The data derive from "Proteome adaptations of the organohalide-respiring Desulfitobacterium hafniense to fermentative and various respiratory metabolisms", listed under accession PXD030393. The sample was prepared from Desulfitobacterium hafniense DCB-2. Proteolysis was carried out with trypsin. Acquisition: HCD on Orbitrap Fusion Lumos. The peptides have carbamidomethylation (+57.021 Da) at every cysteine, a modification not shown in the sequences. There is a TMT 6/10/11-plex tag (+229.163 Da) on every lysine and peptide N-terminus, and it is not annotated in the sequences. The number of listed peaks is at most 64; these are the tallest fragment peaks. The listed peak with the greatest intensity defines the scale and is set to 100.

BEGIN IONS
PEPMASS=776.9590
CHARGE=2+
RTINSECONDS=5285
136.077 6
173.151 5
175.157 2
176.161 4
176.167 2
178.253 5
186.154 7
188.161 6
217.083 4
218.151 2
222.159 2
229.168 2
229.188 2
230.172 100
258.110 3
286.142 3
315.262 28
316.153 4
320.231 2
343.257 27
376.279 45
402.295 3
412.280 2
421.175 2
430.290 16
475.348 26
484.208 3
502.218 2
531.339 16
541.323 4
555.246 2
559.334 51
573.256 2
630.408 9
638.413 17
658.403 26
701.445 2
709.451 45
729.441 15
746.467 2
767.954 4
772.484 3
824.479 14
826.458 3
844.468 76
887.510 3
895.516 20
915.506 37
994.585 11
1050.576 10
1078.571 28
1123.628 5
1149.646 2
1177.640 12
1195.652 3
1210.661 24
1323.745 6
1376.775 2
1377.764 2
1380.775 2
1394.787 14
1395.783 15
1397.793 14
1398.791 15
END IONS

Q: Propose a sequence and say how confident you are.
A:
#1 ISEVADAYVK, 0.99

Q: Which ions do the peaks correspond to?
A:
* 230.172 = whole tag
* 844.468 = b6
* 559.334 = b3
* 376.279 = y1
* 709.451 = y4
* 915.506 = b7
* 315.262 = a1
* 1078.571 = b8
* 343.257 = b1
* 658.403 = b4
* 475.348 = y2
* 1210.661 = y9
* 895.516 = y6
* 638.413 = y3
* 531.339 = a3
* 430.290 = b2
* 729.441 = b5
* 824.479 = y5
* 1177.640 = b9
* 994.585 = y7
* 1050.576 = a8
* 630.408 = a4
* 136.077 = immonium Y
* 1123.628 = y8
* 217.083 = int(SE)
* 767.954 = parent-H2O^2
* 541.323 = b3-H2O
* 316.153 = int(SEV)
* 402.295 = a2
* 826.458 = b6-H2O
* 286.142 = int(VAD)
* 887.510 = a7
* 258.110 = int(ADA)
* 421.175 = int(ADAY)
* 1149.646 = a9
* 412.280 = b2-H2O
* 701.445 = a5

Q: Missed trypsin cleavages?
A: It has none.